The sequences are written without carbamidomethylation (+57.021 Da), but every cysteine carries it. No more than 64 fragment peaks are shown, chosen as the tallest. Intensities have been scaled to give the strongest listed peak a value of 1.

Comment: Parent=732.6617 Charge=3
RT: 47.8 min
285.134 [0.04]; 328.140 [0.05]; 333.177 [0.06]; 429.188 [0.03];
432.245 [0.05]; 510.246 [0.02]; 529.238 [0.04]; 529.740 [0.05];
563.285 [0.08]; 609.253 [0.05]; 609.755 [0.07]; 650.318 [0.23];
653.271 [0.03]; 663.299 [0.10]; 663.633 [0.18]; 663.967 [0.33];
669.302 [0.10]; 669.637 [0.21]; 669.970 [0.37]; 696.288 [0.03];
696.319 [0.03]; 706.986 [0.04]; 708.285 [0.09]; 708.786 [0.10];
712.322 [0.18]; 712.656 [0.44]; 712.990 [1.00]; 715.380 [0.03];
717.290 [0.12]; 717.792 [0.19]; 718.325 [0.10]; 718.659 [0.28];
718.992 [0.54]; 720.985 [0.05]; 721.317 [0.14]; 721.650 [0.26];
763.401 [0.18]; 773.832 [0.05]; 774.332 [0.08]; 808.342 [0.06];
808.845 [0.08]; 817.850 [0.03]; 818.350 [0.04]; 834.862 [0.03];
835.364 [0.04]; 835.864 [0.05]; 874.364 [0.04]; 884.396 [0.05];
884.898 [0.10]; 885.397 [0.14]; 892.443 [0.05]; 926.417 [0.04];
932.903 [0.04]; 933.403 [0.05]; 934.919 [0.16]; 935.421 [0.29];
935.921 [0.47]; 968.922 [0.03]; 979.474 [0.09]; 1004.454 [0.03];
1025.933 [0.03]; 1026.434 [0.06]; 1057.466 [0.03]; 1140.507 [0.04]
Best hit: (+43.01)-FHTVRDEECSELSMVADK
Probability correct: 80%
Peak annotations:
* 333.18 = y3
* 432.25 = y4
* 563.29 = y5
* 650.32 = y6
* 763.40 = y7
* 892.44 = y8
* 979.47 = y9
* 834.86 = y14++
* 884.40 = y15++
* 934.92 = y16++
* 669.30 = y17+++
* 328.14 = b2
* 429.19 = b3
* 1057.47 = b8
* 529.24 = b8++
* 609.25 = b9++
* 717.29 = b11++
* 773.83 = b12++
* 510.25 = b4-H2O
* 708.29 = b11-H2O++
* 808.34 = b13-H2O++
* 529.74 = b8++ iso1
* 609.76 = b9++ iso1
* 669.64 = y17+++ iso1
* 669.97 = y17+++ iso2
* 708.79 = b11-H2O++ iso1
* 717.79 = b11++ iso1
* 774.33 = b12++ iso1
* 808.85 = b13-H2O++ iso1
* 835.36 = y14++ iso1
* 835.86 = y14++ iso2
* 884.90 = y15++ iso1
* 885.40 = y15++ iso2
* 935.42 = y16++ iso1
* 935.92 = y16++ iso2

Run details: Sample organism: Mus musculus. Sample conditions: genotype: humanized sickle cell disease (Townes); material: urinary exosomes. The enzyme used for digestion was trypsin. The spectra come from LTQ Orbitrap, and fragmentation was by CID.